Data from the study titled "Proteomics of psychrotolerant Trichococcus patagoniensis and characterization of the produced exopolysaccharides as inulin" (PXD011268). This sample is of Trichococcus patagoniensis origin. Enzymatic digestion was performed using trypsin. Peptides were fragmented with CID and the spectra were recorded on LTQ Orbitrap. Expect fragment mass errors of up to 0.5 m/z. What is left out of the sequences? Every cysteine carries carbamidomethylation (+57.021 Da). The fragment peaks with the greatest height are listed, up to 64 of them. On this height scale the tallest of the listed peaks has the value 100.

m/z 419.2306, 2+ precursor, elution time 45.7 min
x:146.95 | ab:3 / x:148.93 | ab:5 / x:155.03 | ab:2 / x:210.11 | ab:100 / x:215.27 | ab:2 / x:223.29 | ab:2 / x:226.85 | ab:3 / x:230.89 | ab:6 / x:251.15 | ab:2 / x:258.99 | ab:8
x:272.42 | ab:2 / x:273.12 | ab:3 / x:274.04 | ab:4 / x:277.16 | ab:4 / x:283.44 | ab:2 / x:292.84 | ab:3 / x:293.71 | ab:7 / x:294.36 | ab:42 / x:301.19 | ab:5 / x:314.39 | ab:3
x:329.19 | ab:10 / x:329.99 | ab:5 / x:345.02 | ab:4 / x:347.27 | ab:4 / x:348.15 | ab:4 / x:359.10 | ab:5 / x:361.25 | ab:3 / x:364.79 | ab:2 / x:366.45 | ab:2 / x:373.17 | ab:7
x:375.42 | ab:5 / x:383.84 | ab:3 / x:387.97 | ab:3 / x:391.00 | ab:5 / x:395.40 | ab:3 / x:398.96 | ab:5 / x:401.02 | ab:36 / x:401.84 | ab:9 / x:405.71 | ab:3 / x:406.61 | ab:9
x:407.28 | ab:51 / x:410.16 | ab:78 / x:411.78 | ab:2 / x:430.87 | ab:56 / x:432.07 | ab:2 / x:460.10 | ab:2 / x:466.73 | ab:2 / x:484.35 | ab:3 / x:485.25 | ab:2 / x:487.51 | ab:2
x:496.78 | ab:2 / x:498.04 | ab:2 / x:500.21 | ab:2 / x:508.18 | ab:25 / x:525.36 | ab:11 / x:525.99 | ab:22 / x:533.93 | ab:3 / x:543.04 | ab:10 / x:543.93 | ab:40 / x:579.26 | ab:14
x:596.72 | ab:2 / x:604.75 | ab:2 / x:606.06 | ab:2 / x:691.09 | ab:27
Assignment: [-17.0265]-QFATLFK - 95%
Modifications: cyclisation to pyroglutamate on the N-terminus | Molecular formula: C42H60N8O10 | Precursor mass error: +4.1 ppm | Intensity explained: 48% | Cleavages seen: 5 of 6 | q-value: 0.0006 | From protein: Small ribosomal subunit protein uS4 (rpsD, A0A2T5IR70) | Position in protein: 67-73 | Neutral mass: 836.447 Da
Annotated peaks: 146.95 y1 | 230.89 a2 | 258.99 b2 | 407.28 y3 | 410.16 prec-H2O^2+ | 430.87 b4 | 432.07 b4 M+1 | 508.18 y4 | 525.99 b5-H2O | 543.93 b5 | 579.26 y5 | 691.09 b6